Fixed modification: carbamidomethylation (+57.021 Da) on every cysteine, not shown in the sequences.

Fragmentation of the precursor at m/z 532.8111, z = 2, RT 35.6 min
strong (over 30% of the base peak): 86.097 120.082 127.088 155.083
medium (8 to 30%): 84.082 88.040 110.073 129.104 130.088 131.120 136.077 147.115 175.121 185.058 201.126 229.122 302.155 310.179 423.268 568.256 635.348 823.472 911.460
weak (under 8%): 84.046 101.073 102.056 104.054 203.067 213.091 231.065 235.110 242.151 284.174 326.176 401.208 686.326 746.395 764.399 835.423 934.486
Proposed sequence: LQDTLALYK
Probability correct: 98%
Modifications: none | Molecular formula: C49H81N11O15 | Explained intensity: 44% | Cleavages seen: 4 of 8 | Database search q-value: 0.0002 | Protein match: Spectrin beta chain, non-erythrocytic 1 (SPTBN1, Q01082) | Location: 845-853 | Taxon: Homo sapiens | Peptide ends: one end was not made by the enzyme | Residues the ladder does not order: L1-Q2, D3-A6
Ion assignments: 147.12: y1, 310.18: y2, 423.27: y3, 823.47: y7, 242.15: b2, 129.10: y1-H2O, 130.09: y1-NH3, 401.21: internal-DTLA, 84.05: imm. Q-NH3, 84.08: imm. K-NH3, 86.10: imm. L/I, 88.04: imm. D, 101.07: imm. Q, 136.08: imm. Y

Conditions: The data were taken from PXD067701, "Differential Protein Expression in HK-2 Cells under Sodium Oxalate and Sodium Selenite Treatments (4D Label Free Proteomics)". This one is from Homo sapiens. The sample: strain: HK-2; material: cells. The peptides result from digestion with trypsin. The instrument in this experiment was Q Exactive; ions were fragmented by HCD.